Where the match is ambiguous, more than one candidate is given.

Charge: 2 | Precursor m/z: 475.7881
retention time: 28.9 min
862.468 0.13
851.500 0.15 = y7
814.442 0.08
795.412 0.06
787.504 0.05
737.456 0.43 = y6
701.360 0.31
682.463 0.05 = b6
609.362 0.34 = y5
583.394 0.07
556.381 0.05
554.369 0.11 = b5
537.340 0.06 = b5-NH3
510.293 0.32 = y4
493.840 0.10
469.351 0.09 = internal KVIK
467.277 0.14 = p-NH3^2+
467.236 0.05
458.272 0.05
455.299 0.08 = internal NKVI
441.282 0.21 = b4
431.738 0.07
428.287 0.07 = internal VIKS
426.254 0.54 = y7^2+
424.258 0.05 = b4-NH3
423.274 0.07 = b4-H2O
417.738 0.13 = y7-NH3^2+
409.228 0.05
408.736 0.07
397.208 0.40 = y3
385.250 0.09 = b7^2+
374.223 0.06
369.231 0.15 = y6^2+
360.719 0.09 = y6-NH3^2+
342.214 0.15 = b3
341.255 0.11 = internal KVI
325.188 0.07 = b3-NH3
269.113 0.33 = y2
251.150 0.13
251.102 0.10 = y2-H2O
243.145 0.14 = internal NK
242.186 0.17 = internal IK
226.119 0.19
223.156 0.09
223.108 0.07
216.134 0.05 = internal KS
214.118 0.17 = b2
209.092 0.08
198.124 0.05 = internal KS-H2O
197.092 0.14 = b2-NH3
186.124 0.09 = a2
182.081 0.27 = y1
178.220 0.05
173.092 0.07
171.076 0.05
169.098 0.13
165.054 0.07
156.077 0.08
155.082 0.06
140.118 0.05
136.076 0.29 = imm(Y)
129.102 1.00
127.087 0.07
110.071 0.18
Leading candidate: VNKVIKSY
Confidence: very strong, 99%
Formula: C44H75N11O12; Calculated mass: 949.5597 Da; Explained intensity: 62%; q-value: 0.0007; Order not fixed by the main ion series: none

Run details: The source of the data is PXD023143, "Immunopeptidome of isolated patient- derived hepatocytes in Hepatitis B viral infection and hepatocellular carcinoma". The sample material stems from Homo sapiens. Conditions of this sample: extract: HLA-I bound peptides (immunoprecipitation). Measurement was carried out with no protease digestion. Mass spectrometer: Orbitrap Fusion Lumos. Fragmentation method: HCD.